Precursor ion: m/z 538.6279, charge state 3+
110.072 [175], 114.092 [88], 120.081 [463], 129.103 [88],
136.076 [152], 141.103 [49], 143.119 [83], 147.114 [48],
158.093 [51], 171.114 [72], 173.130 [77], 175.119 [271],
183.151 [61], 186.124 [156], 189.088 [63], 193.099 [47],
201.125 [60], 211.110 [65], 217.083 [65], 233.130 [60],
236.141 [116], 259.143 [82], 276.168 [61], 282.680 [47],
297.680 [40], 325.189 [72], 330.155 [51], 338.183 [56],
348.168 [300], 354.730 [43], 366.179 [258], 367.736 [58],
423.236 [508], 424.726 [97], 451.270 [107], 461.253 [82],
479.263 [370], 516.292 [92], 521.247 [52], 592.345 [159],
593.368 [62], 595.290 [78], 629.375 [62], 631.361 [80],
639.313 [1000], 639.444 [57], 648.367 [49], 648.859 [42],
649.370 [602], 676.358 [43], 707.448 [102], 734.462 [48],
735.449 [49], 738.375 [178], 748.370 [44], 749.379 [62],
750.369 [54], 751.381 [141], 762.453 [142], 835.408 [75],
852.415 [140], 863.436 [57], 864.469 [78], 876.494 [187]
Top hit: (ac)-VSHLLGINVTDFTR
Probability: 85%
Lower-ranked matches: none found
Modifications: acetylation on the N-terminus | Theoretical neutral mass: 1612.8573 Da | Intensity explained: 72% | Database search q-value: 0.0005 | Protein: Myosin-9 (MYH9, P35579) | Position in protein: 374-387 | Precursor neutral mass: 1612.862 Da | Order not shown by the fragments: V1-H3, T10-D11
Peak assignments:
110.072 → imm(H)
114.092 → a1
120.081 → imm(F)
143.119 → int(LG-CO)
158.093 → y1-NH3
171.114 → int(LG)
175.119 → y1
189.088 → int(TD-CO)
201.125 → a2
211.110 → b2-H2O
217.083 → int(TD)
259.143 → y2-NH3
276.168 → y2
325.189 → b6^2+
338.183 → a3
348.168 → b3-H2O
366.179 → b3
423.236 → y3
451.270 → a4
461.253 → b4-H2O
479.263 → b4
592.345 → b5
631.361 → b6-H2O
639.313 → y5
649.370 → b6
734.462 → a7
738.375 → y6
762.453 → b7
835.408 → y7-NH3
852.415 → y7
876.494 → b8

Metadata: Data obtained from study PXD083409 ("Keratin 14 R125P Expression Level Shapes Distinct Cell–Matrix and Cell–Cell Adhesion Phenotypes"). Derived from Homo sapiens. Protein cleavage by trypsin. Instrument = Q Exactive HF.